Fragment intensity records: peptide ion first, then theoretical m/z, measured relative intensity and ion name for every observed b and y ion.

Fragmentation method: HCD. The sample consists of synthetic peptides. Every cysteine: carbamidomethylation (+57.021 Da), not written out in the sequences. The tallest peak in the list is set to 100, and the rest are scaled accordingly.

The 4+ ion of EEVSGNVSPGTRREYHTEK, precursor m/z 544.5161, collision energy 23
mz:606.634 int:100.0 [y16^3] | mz:577.624 int:38.4 [y15^3] | mz:639.657 int:35.4 [y17^3] |
mz:607.294 int:32.4 [b12^2] | mz:558.617 int:7.6 [y14^3] | mz:520.602 int:5.5 [y13^3] |
mz:487.580 int:5.5 [y12^3] | mz:259.092 int:5.3 [b2] | mz:687.350 int:3.1 [y11^2] |
mz:147.113 int:2.4 [y1] | mz:458.569 int:1.3 [y11^3] | mz:730.866 int:1.3 [y12^2] |
mz:358.161 int:1.2 [b3] | mz:865.932 int:0.9 [y15^2] | mz:780.400 int:0.8 [y13^2]

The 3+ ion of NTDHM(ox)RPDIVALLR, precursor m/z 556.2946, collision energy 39
mz:472.324 int:100.0 [y4] | mz:175.119 int:89.3 [y1] | mz:684.477 int:77.6 [y6] |
mz:571.393 int:60.4 [y5] | mz:896.556 int:42.5 [y8] | mz:526.832 int:36.7 [y9^2] |
mz:401.287 int:26.9 [y3] | mz:216.098 int:24.9 [b2] | mz:600.350 int:19.5 [y10^2] |
mz:668.880 int:18.8 [y11^2] | mz:492.204 int:15.6 [b8^2] | mz:288.203 int:14.1 [y2] |
mz:386.164 int:12.6 [b6^2] | mz:726.393 int:8.5 [y12^2] | mz:799.504 int:7.6 [y7] |
mz:598.280 int:5.1 [b10^2] | mz:548.746 int:4.9 [b9^2] | mz:633.798 int:4.9 [b11^2] |
mz:448.782 int:4.7 [y8^2] | mz:468.184 int:4.7 [b4] | mz:331.125 int:2.1 [b3] |
mz:771.320 int:2.0 [b6] | mz:776.917 int:1.8 [y13^2] | mz:286.200 int:1.5 [y5^2]

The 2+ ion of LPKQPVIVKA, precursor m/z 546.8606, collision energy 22
mz:490.319 int:100.0 [y9^2] | mz:502.337 int:88.4 [b9^2] | mz:441.792 int:81.4 [y8^2] |
mz:875.571 int:75.1 [b8] | mz:218.150 int:35.4 [y2] | mz:626.424 int:31.0 [y6] |
mz:776.503 int:24.5 [b7] | mz:882.577 int:19.2 [y8] | mz:339.239 int:17.3 [b3] |
mz:467.298 int:16.6 [b4] | mz:754.482 int:15.8 [y7] | mz:211.144 int:11.2 [b2] |
mz:317.218 int:10.5 [y3]

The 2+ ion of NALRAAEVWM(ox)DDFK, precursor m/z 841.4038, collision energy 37
mz:294.181 int:100.0 [y2] | mz:726.389 int:93.3 [b7] | mz:825.458 int:85.9 [b8] |
mz:147.113 int:79.4 [y1] | mz:1011.537 int:38.7 [b9] | mz:524.235 int:17.9 [y4] |
mz:455.272 int:17.8 [b4] | mz:409.208 int:17.2 [y3] | mz:186.087 int:16.5 [b2] |
mz:299.171 int:12.1 [b3] | mz:1388.626 int:9.0 [b12]

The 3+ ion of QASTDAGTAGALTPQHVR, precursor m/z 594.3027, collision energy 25
mz:636.358 int:100.0 [y5] | mz:604.331 int:85.0 [y12^2] | mz:697.363 int:68.7 [y14^2] |
mz:791.403 int:67.9 [y16^2] | mz:639.849 int:67.1 [y13^2] | mz:737.405 int:52.3 [y6] |
mz:850.489 int:33.9 [y7] | mz:747.887 int:24.0 [y15^2] | mz:318.682 int:23.5 [y5^2] |
mz:525.296 int:22.7 [y10^2] | mz:978.548 int:20.2 [y9] | mz:489.778 int:19.6 [y9^2] |
mz:200.103 int:18.0 [b2] | mz:826.921 int:17.7 [y17^2] | mz:369.206 int:15.5 [y6^2] |
mz:575.820 int:14.0 [y11^2] | mz:931.412 int:10.9 [b11] | mz:425.748 int:10.2 [y7^2] |
mz:1049.585 int:7.6 [y10] | mz:921.526 int:7.1 [y8] | mz:461.267 int:5.9 [y8^2] |
mz:411.246 int:5.7 [y3] | mz:274.187 int:5.3 [y2] | mz:287.135 int:4.6 [b3] |
mz:732.316 int:4.3 [b8] | mz:175.119 int:2.7 [y1] | mz:803.353 int:2.1 [b9] |
mz:574.247 int:2.0 [b6]

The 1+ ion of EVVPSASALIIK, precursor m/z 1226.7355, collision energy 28
mz:899.556 int:100.0 [y9] | mz:854.462 int:93.0 [b9] | mz:967.546 int:80.2 [b10] |
mz:1080.630 int:37.3 [b11] | mz:741.378 int:32.5 [b8] | mz:486.365 int:26.1 [y4] |
mz:998.624 int:16.1 [y10] | mz:557.402 int:13.1 [y5] | mz:644.434 int:11.0 [y6]

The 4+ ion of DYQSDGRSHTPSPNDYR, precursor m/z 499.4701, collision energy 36
mz:338.182 int:100.0 [y2] | mz:664.305 int:45.7 [y5] | mz:848.390 int:37.8 [y7] |
mz:751.337 int:21.4 [y6] | mz:751.343 int:21.4 [y13^2] | mz:665.318 int:15.8 [y11^2] |
mz:332.656 int:15.5 [y5^2] | mz:567.252 int:15.3 [y4] | mz:175.119 int:12.1 [y1] |
mz:453.209 int:9.2 [y3] | mz:279.098 int:5.7 [b2] | mz:424.698 int:5.7 [y7^2] |
mz:693.829 int:3.4 [y12^2] | mz:794.859 int:3.2 [y14^2] | mz:475.222 int:3.1 [y8^2] |
mz:949.437 int:2.5 [y8] | mz:574.242 int:2.0 [b10^2] | mz:407.156 int:1.1 [b3] |
mz:553.233 int:1.0 [b15^3]

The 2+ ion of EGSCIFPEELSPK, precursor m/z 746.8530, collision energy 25
mz:799.420 int:100.0 [y7] | mz:946.488 int:79.5 [y8] | mz:1059.572 int:15.1 [y9] |
mz:547.218 int:12.9 [b5] | mz:331.198 int:11.2 [y3] | mz:244.166 int:10.2 [y2] |
mz:434.134 int:9.9 [b4] | mz:694.286 int:8.9 [b6] | mz:610.305 int:5.6 [y10^2] |
mz:444.282 int:3.6 [y4] | mz:573.324 int:3.4 [y5] | mz:1219.603 int:3.4 [y10] |
mz:274.103 int:2.8 [b3] | mz:702.367 int:2.7 [y6] | mz:473.748 int:2.2 [y8^2] |
mz:653.821 int:2.0 [y11^2] | mz:187.071 int:1.5 [b2] | mz:400.213 int:1.2 [y7^2] |
mz:1249.541 int:1.2 [b11] | mz:1162.509 int:1.0 [b10] | mz:1306.635 int:0.7 [y11] |
mz:1049.424 int:0.7 [b9] | mz:147.113 int:0.7 [y1] | mz:920.382 int:0.4 [b8] |
mz:791.339 int:0.3 [b7] | mz:682.332 int:0.3 [y12^2] | mz:1363.656 int:0.2 [y12] |
mz:530.290 int:0.1 [y9^2]

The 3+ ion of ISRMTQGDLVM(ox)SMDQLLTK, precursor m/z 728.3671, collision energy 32
mz:889.420 int:100.0 [b8] | mz:1002.504 int:72.9 [b9] | mz:935.487 int:56.5 [y8] |
mz:1082.522 int:49.8 [y9] | mz:1101.572 int:38.7 [b10] | mz:445.213 int:33.6 [b8^2] |
mz:717.414 int:32.7 [y6] | mz:501.755 int:24.8 [b9^2] | mz:248.160 int:24.6 [y2] |
mz:361.245 int:19.5 [y3] | mz:848.455 int:19.0 [y7] | mz:147.113 int:18.2 [y1] |
mz:551.290 int:16.5 [b10^2] | mz:602.387 int:14.4 [y5] | mz:201.123 int:14.1 [b2] |
mz:541.765 int:10.0 [y9^2] | mz:488.265 int:9.6 [b4] | mz:1181.590 int:8.5 [y10] |
mz:474.329 int:6.7 [y4] | mz:774.393 int:3.0 [b7]

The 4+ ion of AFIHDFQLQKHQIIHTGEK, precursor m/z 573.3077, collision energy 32
mz:653.678 int:100.0 [y16^3] | mz:147.113 int:50.8 [y1] | mz:571.283 int:48.5 [y5] |
mz:219.113 int:36.5 [b2] | mz:911.484 int:36.1 [y15^2] | mz:434.225 int:34.4 [y4] |
mz:684.367 int:28.6 [y6] | mz:691.373 int:26.5 [y17^3] | mz:531.788 int:21.9 [y9^2] |
mz:584.283 int:20.8 [b5] | mz:859.410 int:20.4 [b7] | mz:595.836 int:18.6 [y10^2] |
mz:731.351 int:18.5 [b6] | mz:715.373 int:17.0 [b18^3] | mz:286.145 int:15.4 [y5^2] |
mz:366.179 int:13.9 [b6^2] | mz:925.510 int:13.8 [y8] | mz:333.177 int:13.2 [y3] |
mz:1062.569 int:12.0 [y9] | mz:672.359 int:11.7 [b17^3] | mz:619.669 int:11.2 [b15^3] |
mz:332.197 int:10.8 [b3] | mz:716.407 int:10.7 [y12^2] | mz:797.452 int:10.0 [y7] |
mz:569.649 int:9.7 [y14^3] | mz:354.861 int:9.5 [y9^3] | mz:853.970 int:9.4 [y14^2] |
mz:659.865 int:9.3 [y11^2] | mz:740.396 int:9.0 [y18^3] | mz:747.386 int:8.8 [b12^2] |
mz:607.992 int:8.1 [y15^3]

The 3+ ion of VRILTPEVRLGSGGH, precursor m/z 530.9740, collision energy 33
mz:718.423 int:100.0 [b14^2] | mz:391.717 int:58.7 [y8^2] | mz:156.077 int:57.8 [y1] |
mz:809.488 int:25.7 [b7] | mz:504.765 int:12.6 [y10^2] | mz:583.393 int:8.5 [b5] |
mz:689.912 int:8.5 [b13^2] | mz:532.832 int:7.2 [b9^2] | mz:555.289 int:6.5 [y11^2] |
mz:213.098 int:6.5 [y2] | mz:527.257 int:5.4 [y6] | mz:256.177 int:4.3 [b2] |
mz:414.173 int:4.3 [y5] | mz:1008.522 int:3.4 [y10] | mz:482.345 int:2.9 [b4] |
mz:668.373 int:2.8 [y13^2] | mz:270.120 int:2.4 [y3] | mz:611.831 int:2.2 [y12^2] |
mz:357.152 int:2.0 [y4] | mz:782.427 int:1.7 [y8] | mz:617.885 int:1.7 [b11^2] |
mz:908.556 int:1.2 [b8] | mz:911.469 int:1.1 [y9] | mz:369.261 int:1.1 [b3] |
mz:342.183 int:1.0 [y7^2] | mz:589.374 int:1.0 [b10^2] | mz:292.200 int:0.8 [b5^2] |
mz:1109.570 int:0.8 [y11] | mz:683.358 int:0.8 [y7]

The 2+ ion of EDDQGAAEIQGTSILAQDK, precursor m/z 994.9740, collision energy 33
mz:461.235 int:100.0 [y4] | mz:574.320 int:89.8 [y5] | mz:932.505 int:77.0 [y9] |
mz:1060.563 int:47.9 [y10] | mz:1173.647 int:42.2 [y11] | mz:390.198 int:35.9 [y3] |
mz:262.140 int:34.5 [y2] | mz:774.436 int:34.0 [y7] | mz:1373.727 int:33.9 [y13] |
mz:1302.690 int:33.9 [y12] | mz:1501.786 int:20.5 [y15] | mz:616.221 int:19.5 [b6] |
mz:687.404 int:19.2 [y6] | mz:816.301 int:16.7 [b8] | mz:875.483 int:16.7 [y8] |
mz:687.258 int:14.0 [b7] | mz:1444.764 int:12.9 [y14] | mz:488.162 int:12.1 [b4] |
mz:360.104 int:11.6 [b3] | mz:245.077 int:10.7 [b2] | mz:147.113 int:10.4 [y1] |
mz:545.184 int:10.0 [b5] | mz:929.385 int:5.7 [b9]